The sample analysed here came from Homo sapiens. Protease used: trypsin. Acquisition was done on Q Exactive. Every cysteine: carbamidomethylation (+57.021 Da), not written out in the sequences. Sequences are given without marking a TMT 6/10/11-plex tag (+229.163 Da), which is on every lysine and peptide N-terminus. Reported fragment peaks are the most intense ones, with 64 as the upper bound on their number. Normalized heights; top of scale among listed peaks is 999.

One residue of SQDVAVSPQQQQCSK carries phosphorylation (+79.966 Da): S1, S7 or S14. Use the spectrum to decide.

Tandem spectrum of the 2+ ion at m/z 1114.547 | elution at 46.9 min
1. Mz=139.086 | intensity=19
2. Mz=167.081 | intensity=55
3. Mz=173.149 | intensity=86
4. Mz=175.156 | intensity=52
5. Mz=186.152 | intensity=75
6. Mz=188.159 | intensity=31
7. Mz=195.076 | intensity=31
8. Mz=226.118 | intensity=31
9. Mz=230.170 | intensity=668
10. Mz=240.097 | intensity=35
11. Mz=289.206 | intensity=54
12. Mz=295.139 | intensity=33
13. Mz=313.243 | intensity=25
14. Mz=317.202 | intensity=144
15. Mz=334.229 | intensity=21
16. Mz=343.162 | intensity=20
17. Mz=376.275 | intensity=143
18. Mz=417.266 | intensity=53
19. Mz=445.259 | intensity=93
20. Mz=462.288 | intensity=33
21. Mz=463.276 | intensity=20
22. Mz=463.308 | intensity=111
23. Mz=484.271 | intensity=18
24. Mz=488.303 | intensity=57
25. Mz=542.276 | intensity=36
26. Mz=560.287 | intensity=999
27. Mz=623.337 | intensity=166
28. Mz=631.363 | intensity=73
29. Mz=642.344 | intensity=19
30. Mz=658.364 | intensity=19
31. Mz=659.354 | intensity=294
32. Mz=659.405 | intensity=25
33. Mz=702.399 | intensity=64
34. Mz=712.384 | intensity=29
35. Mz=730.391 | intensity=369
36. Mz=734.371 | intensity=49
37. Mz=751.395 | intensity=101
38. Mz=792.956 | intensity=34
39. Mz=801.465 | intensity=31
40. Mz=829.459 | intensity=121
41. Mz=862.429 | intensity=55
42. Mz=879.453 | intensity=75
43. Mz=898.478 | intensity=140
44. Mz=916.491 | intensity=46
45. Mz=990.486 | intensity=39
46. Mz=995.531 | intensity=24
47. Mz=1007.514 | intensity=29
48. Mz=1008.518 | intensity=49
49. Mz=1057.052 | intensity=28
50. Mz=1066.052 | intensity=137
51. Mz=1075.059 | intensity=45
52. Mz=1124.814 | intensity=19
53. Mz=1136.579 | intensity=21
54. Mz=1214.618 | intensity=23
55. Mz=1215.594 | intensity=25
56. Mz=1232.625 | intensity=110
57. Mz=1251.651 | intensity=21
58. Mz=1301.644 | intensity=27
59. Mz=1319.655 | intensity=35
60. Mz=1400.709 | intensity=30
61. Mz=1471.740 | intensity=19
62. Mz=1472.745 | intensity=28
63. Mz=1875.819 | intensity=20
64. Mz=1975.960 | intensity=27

The location is S7: SQDVAVS[Phospho]PQQQQCSK. Ion evidence (b3 at 560.287, b4 at 659.354 and b5 at 730.391) fits S7, not S1. Evidence: y2 at 463.308, y3 at 623.337 and y8 at 1232.625. Fits S7. Does not fit S14.

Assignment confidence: almost certain
Ion assignments: b3 at 560.287, whole tag at 230.170, b5 at 730.391, b4 at 659.354, y3 at 623.337, b1 at 317.202, y1 at 376.275, b7-H3PO4 at 898.478, b6 at 829.459, y2 at 463.308, y8 at 1232.625, y4 at 751.395, b2 at 445.259, y5 at 879.453, a4 at 631.363, a5 at 702.399, y5-NH3 at 862.429, a1 at 289.206, a2 at 417.266, y4-NH3 at 734.371, y6-NH3 at 990.486, b3-H2O at 542.276, internal-PQ at 226.118, a6 at 801.465, y10-H3PO4 at 1400.709, b5-H2O at 712.384, y6 at 1007.514, y11-H3PO4 M+1 at 1472.745, y9-H3PO4 at 1301.644, y8-NH3 at 1215.594, b8-H3PO4 at 995.531, y8-H2O at 1214.618, b10-H3PO4 at 1251.651, internal-QDV at 343.162, y11-H3PO4 at 1471.740